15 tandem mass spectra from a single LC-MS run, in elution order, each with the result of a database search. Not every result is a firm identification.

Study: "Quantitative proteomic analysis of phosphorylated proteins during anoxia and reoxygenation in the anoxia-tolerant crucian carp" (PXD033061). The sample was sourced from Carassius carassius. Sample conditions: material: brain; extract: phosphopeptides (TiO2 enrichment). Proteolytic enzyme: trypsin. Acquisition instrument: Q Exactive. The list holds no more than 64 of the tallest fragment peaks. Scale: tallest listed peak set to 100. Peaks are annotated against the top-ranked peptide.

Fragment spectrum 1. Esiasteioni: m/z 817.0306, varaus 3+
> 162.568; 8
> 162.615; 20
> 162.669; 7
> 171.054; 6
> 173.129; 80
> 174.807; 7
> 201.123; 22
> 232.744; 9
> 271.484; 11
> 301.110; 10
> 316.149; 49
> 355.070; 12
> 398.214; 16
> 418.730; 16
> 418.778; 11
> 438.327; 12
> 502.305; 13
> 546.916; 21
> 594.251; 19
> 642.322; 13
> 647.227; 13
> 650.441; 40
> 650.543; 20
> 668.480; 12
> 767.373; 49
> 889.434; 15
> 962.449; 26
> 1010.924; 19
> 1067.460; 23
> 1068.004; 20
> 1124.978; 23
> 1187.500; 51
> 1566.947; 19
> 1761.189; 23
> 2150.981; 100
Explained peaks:
398.214 y3 +HNK
1010.924 y19^2
1067.460 y20^2 +L
1124.978 y21^2 +D
201.123 b2 +TV
316.149 b3 +D
2150.981 y21-H3PO4
173.129 a2
301.110 int. NAD
ID: TVDLGAAAHYTGDKSS[+79.9663]PNADHNK
Confidence: 0.25
Competing matches: TVDLGAAAHYTGDKS[+79.9663]SPNADHNK (0.15); TVDLGAAAHY[+79.9663]TGDKSSPNADHNK (0.15); something else (0.45)
Too few site-determining ions to place the modification firmly.

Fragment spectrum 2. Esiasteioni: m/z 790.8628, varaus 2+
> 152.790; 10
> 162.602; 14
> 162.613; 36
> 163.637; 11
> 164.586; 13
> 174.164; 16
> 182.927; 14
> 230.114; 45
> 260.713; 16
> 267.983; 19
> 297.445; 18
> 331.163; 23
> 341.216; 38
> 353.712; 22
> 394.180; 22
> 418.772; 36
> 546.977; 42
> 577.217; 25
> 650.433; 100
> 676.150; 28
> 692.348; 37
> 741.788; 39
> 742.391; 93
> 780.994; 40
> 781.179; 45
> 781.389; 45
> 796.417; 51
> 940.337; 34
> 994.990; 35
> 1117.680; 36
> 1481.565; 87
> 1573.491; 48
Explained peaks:
341.216 y3 +PPK
796.417 y8
230.114 b2 +TQ
331.163 b3 +T
ID: TQTLS[+79.9663]SSPPSSSPPK
Confidence: 0.50
Competing matches: TQTLSSS[+79.9663]PPSSSPPK (0.20); TQTLSS[+79.9663]SPPSSSPPK (0.10); something else (0.20)
Too few site-determining ions to place the modification firmly.

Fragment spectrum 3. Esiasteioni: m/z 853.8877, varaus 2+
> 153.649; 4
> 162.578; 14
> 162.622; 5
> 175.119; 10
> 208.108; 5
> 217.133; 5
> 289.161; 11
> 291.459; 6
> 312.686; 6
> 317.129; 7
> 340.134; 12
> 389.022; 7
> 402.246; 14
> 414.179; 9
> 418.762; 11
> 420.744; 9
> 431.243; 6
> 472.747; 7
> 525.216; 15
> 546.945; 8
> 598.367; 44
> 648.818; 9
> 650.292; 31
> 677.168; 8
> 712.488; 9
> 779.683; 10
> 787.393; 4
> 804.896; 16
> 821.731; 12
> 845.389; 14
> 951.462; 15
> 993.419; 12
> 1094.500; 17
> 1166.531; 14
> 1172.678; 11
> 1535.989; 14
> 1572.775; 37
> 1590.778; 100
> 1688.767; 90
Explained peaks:
175.119 y1 +R
289.161 y2 +N
402.246 y3 +L
598.367 y5 +PV
1094.500 y9
414.179 b4
208.108 b2-H2O
340.134 b3-NH3
525.216 b5-NH3
804.896 precursor-H3PO4^2
317.129 int. MGQ
ID: QPMGQANQSS[+79.9663]PVLNR
Confidence: 0.75
Competing matches: QPMGQANQS[+79.9663]SPVLNR (0.15)
Too few site-determining ions to place the modification firmly.

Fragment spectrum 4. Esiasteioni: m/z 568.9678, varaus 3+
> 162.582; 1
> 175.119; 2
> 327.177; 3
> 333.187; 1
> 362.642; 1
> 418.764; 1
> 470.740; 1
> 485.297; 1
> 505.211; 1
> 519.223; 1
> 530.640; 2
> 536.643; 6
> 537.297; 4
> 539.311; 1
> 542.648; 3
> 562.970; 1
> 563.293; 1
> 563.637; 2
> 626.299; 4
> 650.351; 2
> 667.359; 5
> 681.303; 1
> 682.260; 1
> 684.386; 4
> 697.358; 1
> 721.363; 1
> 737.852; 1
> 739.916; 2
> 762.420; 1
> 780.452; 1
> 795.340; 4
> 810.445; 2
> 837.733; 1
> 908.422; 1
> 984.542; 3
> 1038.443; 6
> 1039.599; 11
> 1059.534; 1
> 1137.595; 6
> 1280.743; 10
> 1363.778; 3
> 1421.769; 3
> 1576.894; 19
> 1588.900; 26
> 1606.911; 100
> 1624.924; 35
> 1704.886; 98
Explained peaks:
175.119 y1 +R
485.297 y4 +GRP
684.386 y6 +QA
1280.743 y11
682.260 b5
795.340 b6 +I
908.422 b7 +L
667.359 y6-NH3
780.452 y7-NH3
1363.778 y12-H3PO4
327.177 b3-H3PO4
697.358 b6-H3PO4
810.445 b7-H3PO4
562.970 precursor-H2O^3
563.293 precursor-NH3^3
1704.886 precursor
ID: RST[+79.9663]QEILLQAGRPR
Confidence: 0.60
Competing matches: RS[+79.9663]TQEILLQAGRPR (0.25)
Too few site-determining ions to place the modification firmly.

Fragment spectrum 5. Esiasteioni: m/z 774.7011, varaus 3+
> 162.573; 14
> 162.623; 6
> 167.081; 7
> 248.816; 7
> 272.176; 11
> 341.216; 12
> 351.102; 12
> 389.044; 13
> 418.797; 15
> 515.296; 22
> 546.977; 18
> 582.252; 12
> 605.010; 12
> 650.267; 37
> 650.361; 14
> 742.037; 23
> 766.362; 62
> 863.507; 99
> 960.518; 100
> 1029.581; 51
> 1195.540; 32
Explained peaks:
341.216 y3 +PPK
863.507 y8
582.252 b5
766.362 b7 +AL
1195.540 b11
1029.581 y10-H3PO4
515.296 y10-H3PO4^2
742.037 precursor-H3PO4^3
ID: GQC[+57.0215]VHALPC[+57.0215]ATPS[+79.9663]PPTARPPK
Confidence: 0.90
Competing matches: none in contention
Calculated mass: 2321.0810 Da
Order not fixed by the main ion series: G1-H5, A6-L7, P8-T11, P12-S13, P14-R18, P19-K21

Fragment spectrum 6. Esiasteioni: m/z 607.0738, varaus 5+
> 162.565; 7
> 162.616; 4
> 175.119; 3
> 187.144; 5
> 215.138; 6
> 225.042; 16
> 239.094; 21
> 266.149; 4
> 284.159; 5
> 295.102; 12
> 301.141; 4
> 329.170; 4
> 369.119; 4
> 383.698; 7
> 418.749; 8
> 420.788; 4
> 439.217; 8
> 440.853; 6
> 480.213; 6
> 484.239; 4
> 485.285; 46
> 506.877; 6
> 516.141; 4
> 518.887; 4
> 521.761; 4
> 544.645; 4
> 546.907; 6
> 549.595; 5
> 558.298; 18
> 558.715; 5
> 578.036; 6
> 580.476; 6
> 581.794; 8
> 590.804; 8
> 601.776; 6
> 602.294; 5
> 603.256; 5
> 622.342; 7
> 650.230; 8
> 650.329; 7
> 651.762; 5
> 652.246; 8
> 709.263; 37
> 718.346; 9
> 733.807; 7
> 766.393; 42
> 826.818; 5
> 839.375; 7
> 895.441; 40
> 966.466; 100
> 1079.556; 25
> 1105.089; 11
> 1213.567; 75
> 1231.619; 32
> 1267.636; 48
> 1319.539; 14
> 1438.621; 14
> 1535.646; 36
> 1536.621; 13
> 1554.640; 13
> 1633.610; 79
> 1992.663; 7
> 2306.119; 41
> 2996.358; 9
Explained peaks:
175.119 y1 +R
485.285 y4 +PNV
622.342 y5 +H
766.393 y7 +GS
383.698 y7^2
895.441 y8 +E
966.466 y9 +A
1079.556 y10 +I
590.804 y11^2 +T
1267.636 y12 +S
652.246 b10^2
709.263 b11^2 +N
439.217 y8-H2O^2
581.794 y11-H2O^2
839.375 b7-H3PO4
603.256 b10-H3PO4^2
1319.539 b11-H3PO4
733.807 b12-H3PO4^2
1633.610 b13-H2O
187.144 int. TI-CO
215.138 int. TI
ID: YRPS[+79.9663]SEHHNDNFSLSTIAEGSHPNVR
Confidence: 0.55
Competing matches: YRPSS[+79.9663]EHHNDNFSLSTIAEGSHPNVR (0.40)
Too few site-determining ions to place the modification firmly.

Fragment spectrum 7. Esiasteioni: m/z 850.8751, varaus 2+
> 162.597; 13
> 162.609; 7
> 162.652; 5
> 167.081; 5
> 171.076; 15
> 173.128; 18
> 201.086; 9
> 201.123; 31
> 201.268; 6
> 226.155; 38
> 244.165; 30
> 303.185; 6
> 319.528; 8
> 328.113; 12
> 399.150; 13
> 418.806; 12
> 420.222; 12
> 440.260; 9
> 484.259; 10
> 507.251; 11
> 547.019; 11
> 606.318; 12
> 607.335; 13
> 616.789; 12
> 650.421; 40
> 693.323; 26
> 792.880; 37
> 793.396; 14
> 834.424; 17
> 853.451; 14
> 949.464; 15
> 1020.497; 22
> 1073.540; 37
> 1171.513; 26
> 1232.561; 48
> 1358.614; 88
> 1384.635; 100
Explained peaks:
420.222 y4
507.251 y5 +S
606.318 y6 +V
834.424 y8 +LD
949.464 y9 +D
1020.497 y10 +A
1232.561 y12 +PD
616.789 y12^2
201.123 b2 +TV
173.128 a2
399.150 int. PDAD
ID: TVTS[+79.9663]PDADLDVSTGSR
Confidence: 0.80
Competing matches: TVT[+79.9663]SPDADLDVSTGSR (0.15)
Too few site-determining ions to place the modification firmly.

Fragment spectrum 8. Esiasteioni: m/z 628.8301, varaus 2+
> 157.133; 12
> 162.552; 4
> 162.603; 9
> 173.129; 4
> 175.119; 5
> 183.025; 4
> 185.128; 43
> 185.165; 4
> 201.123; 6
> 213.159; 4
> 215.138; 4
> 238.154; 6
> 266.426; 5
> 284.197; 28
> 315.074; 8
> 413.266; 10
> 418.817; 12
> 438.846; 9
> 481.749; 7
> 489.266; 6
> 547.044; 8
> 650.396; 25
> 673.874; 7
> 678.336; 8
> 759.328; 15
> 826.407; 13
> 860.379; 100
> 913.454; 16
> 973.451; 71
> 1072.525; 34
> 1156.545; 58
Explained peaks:
759.328 y7
860.379 y8 +T
973.451 y9 +L
1072.525 y10 +V
185.128 b2 +AL
284.197 b3 +V
157.133 a2
185.165 int. LV-CO
213.159 int. LV
215.138 int. LT
ID: ALVLTGYGGYDK
Confidence: 0.90
Competing matches: none in contention
Calculated mass: 1255.6449 Da
Order not fixed by the main ion series: A1-L2, G6-K12

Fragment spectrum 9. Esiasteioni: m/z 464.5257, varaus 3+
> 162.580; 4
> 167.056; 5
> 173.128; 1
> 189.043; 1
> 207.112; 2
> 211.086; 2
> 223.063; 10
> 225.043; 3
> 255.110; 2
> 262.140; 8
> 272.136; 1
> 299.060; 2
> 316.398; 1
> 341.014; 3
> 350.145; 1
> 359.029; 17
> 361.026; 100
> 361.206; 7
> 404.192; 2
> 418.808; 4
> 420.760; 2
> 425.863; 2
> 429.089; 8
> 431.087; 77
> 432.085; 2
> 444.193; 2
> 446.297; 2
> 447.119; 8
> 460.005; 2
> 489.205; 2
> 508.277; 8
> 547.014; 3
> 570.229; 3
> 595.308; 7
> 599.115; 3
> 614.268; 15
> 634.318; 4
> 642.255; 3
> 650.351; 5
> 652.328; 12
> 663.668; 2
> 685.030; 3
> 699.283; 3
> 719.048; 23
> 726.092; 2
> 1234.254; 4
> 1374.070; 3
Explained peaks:
262.140 y2 +DK
361.206 y3 +V
508.277 y4 +F
595.308 y5 +S
652.328 y6 +G
272.136 b2 +DR
634.318 y6-H2O
255.110 b2-NH3
699.283 b6-H3PO4
350.145 b6-H3PO4^2
ID: DRDS[+79.9663]WGSFVDK
Confidence: 0.90
Competing matches: none in contention
Calculated mass: 1390.5555 Da
Order not fixed by the main ion series: D1-R2, D3-W5, D10-K11

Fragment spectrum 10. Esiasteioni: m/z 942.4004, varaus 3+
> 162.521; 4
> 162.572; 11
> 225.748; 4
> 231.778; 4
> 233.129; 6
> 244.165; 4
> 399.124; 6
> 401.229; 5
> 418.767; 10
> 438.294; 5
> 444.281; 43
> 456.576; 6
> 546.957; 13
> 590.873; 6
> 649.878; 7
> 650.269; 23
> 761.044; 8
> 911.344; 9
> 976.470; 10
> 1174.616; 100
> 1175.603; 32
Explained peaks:
444.281 y4
1174.616 y10
911.344 b8
ID: KQGS[+79.9663]IDSDMEDSDYPYNENIPSIK
Confidence: 0.25
Competing matches: KQGSIDS[+79.9663]DMEDSDYPYNENIPSIK (0.20); KQGSIDSDMEDS[+79.9663]DYPYNENIPSIK (0.10); KQGSIDSDMEDSDY[+79.9663]PYNENIPSIK (0.05); something else (0.40)
Too few site-determining ions to place the modification firmly.

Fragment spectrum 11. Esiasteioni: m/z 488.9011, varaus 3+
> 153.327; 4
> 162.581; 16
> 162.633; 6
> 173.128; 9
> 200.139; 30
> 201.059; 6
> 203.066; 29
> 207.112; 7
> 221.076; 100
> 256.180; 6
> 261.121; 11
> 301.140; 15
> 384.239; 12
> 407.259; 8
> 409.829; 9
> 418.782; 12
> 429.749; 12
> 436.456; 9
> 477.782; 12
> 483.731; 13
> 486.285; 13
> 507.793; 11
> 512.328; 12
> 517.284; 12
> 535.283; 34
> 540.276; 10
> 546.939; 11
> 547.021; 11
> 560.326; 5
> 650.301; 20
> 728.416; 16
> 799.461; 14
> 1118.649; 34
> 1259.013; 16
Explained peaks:
221.076 y2 +SD
384.239 b3 +NLR
512.328 b4 +K
203.066 y2-H2O
728.416 b6-H3PO4
799.461 b7-H3PO4
483.731 b8-H2O^2
540.276 b9-H2O^2
200.139 a2
ID: NLRKS[+79.9663]FASLFSD
Confidence: 0.75
Competing matches: NLRKSFAS[+79.9663]LFSD (0.15); something else (0.10)
Too few site-determining ions to place the modification firmly.

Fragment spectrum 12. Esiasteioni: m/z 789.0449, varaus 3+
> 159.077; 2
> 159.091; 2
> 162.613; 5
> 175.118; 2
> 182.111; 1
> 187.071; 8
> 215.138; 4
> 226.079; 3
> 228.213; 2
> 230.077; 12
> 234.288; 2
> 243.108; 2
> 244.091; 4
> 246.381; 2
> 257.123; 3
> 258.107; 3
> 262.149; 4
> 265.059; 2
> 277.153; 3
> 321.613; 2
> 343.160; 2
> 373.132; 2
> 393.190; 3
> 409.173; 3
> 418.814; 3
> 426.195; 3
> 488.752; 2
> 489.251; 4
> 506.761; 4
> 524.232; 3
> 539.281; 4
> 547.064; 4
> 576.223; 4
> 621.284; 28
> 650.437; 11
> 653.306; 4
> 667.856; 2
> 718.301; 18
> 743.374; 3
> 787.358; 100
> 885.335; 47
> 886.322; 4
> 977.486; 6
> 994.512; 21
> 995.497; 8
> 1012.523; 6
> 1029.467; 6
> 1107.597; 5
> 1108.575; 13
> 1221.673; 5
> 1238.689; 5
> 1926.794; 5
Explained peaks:
175.118 y1 +R
262.149 y2 +S
393.190 y3 +M
524.232 y4 +M
621.284 y5 +P
885.335 y7 +PS[+79.9663]
257.123 b3 +QGA
1012.523 b10
506.761 b10^2
1238.689 b12 +LL
787.358 y7-H3PO4
1029.467 y9-H3PO4
653.306 b6-NH3
994.512 b10-H2O
995.497 b10-NH3
1107.597 b11-H2O
1108.575 b11-NH3
1221.673 b12-NH3
667.856 b13-H2O^2
215.138 int. TL
243.108 int. NQ
265.059 int. PS[+79.9663]
277.153 int. IY
ID: QGAIYHGLATLLNQPS[+79.9663]PMMSR
Confidence: 0.90
Competing matches: none in contention
Calculated mass: 2364.1120 Da
Order not fixed by the main ion series: Q1-A3, I4-T10, N13-Q14, P15-S16

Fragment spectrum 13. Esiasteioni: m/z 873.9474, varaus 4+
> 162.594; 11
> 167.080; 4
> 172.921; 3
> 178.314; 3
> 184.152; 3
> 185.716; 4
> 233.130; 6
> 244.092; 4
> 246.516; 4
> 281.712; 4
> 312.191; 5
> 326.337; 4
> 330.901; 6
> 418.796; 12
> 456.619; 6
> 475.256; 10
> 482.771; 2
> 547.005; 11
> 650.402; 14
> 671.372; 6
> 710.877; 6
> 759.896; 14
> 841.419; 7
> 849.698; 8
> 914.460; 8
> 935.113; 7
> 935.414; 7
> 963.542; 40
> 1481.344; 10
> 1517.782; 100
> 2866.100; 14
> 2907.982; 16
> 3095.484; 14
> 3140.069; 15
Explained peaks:
963.542 y9
710.877 y13^2
1517.782 y14 +P
475.256 b4
671.372 b6 +PV
935.414 b8 +PS[+79.9663]
233.130 a2
312.191 int. PLT
ID: YPLTPVPS[+79.9663]PPSTPHPTLIPPLSC[+57.0215]PPHVGSLTR
Confidence: 0.35
Competing matches: YPLTPVPSPPST[+79.9663]PHPTLIPPLSC[+57.0215]PPHVGSLTR (0.15); YPLTPVPSPPS[+79.9663]TPHPTLIPPLSC[+57.0215]PPHVGSLTR (0.05); something else (0.45)
Too few site-determining ions to place the modification firmly.

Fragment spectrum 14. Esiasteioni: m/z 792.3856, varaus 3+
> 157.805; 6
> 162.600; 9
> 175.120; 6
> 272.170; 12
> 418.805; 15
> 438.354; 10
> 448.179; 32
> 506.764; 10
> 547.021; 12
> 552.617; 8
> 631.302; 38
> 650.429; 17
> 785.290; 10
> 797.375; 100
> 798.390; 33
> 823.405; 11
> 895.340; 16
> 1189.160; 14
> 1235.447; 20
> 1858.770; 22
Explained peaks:
175.120 y1 +R
272.170 y2 +P
631.302 y5 +PMM
895.340 y7 +PS[+79.9663]
448.179 y7^2
506.764 b10^2
797.375 y7-H3PO4
823.405 b8-NH3
ID: QGAIYHGLATLLNQPS[+79.9663]PMMPR
Confidence: 0.90
Competing matches: none in contention
Calculated mass: 2374.1327 Da
Order not fixed by the main ion series: Q1-T10, L11-Q14, P15-S16, P17-M19

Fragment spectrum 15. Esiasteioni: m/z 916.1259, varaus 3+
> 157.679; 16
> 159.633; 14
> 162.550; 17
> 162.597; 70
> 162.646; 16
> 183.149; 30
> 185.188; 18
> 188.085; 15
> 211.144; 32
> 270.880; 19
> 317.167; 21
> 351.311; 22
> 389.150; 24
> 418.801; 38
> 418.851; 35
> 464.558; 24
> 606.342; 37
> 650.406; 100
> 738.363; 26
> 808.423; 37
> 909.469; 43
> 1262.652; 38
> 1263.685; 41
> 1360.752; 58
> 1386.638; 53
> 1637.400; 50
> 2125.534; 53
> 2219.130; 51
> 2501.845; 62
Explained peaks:
606.342 y6
808.423 y8 +AM
909.469 y9 +T
1263.685 y12 +LIQ
1360.752 y13 +P
1386.638 b13
ID: IGDSFPVDPNNTEPLIQTAMTTLGSK
Confidence: 0.60
Competing matches: something else (0.40)